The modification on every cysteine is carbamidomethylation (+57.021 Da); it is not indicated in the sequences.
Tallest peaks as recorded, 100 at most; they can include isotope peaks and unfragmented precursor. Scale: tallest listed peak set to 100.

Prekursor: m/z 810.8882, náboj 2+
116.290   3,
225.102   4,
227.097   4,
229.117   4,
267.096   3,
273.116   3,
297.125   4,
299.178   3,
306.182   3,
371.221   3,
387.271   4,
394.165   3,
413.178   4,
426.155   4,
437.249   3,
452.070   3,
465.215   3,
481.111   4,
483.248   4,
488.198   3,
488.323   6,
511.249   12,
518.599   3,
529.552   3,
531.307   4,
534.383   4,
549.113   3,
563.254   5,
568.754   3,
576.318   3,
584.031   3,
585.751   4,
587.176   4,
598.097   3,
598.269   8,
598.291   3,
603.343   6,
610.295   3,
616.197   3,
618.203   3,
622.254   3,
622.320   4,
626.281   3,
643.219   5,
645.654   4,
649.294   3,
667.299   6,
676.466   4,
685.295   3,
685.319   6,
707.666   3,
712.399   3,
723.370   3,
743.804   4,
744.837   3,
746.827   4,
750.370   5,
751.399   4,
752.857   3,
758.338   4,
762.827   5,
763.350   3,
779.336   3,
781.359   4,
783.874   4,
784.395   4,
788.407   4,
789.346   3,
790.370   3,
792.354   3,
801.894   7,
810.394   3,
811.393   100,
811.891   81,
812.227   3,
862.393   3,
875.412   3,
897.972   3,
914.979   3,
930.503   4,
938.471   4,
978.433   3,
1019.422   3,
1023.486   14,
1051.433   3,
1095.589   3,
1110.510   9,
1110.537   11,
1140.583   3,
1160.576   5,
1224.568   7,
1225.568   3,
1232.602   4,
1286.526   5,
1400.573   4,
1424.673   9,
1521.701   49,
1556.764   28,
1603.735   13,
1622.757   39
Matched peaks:
| m/z | ion |
|---|---|
| 387.271 | y3 +VIR |
| 488.323 | y4 +T |
| 603.343 | y5 +D |
| 750.370 | y6 +M[Oxidation] |
| 1023.486 | y8 +SW |
| 1110.537 | y9 +S |
| 1224.568 | y10 +N |
| 1424.673 | y12 +EA |
| 1521.701 | y13 +P |
| 511.249 | b5 |
| 598.291 | b6 +S |
| 685.319 | b7 +S |
| 1160.576 | y10-64 |
| 667.299 | b7-18 |
| 801.894 | prec-18^2 |
| 1225.568 | y10 isotope |
Best candidate: VPEANSSWM[Oxidation]DTVIR, 98%
Modifications: oxidation on M9; Chemical formula: C69H109N19O24S; Calculated mass: 1619.7614 Da; Matched intensity: 22%; Bonds covered: 10 of 13; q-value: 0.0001; Organism: Homo sapiens; Order taken from the database: E3-A4, V12-R14

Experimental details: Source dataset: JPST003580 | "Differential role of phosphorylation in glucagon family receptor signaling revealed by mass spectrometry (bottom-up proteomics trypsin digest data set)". Sample source (organism): Homo sapiens. The sample: strain: FreeStyle 293-F; material: cells; treatment: GIP (1-42); dose: 1 µM; time: 10 min. Protein digestion was performed with trypsin.